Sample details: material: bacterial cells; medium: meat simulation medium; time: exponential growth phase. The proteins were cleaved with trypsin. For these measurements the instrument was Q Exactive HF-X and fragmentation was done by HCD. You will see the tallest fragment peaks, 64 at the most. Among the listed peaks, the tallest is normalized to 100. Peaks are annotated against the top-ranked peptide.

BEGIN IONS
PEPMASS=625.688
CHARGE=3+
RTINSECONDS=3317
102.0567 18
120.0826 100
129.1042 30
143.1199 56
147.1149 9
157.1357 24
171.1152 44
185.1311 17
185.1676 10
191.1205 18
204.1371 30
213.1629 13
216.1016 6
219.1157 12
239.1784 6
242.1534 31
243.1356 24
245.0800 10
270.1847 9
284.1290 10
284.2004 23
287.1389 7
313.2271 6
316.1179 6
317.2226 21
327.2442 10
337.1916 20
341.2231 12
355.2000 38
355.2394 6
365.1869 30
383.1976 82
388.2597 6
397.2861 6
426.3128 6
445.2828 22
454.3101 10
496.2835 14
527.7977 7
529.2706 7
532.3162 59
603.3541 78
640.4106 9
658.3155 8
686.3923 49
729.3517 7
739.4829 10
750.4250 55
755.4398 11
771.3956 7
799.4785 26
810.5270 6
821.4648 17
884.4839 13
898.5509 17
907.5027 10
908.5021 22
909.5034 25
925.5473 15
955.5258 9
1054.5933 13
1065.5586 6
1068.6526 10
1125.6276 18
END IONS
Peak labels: E immonium 102.0567 | F immonium 120.0826 | y1-18 129.1042 | a2 143.1199 | y1 147.1149 | internal AL-28 157.1357 | b2 171.1152 | internal AL 185.1311 | internal VL-28 185.1676 | internal AF-28 191.1205 | y2 204.1371 | internal VL 213.1629 | internal ASG 216.1016 | internal AF 219.1157 | internal GAL 242.1534 | internal DE 245.0800 | b3 284.2004 | internal ASGA 287.1389 | internal ADE 316.1179 | y3 317.2226 | y4 388.2597 | b4 397.2861 | y5 445.2828 | b10^2 527.7977 | y6 532.3162 | y7 603.3541 | b6 640.4106 | b7 739.4829 | y8 750.4250 | b8 810.5270 | y9 821.4648 | b9 925.5473 | b10 1054.5933 | b11 1125.6276
What it could be: {"AVLLKDVADEAFASGALGK": "99%"}
Elemental formula: C84H139N21O27
Share of listed intensity explained: 61%
Backbone bonds with an ion: 16 of 18
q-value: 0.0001
Neutral mass: 1874.042 Da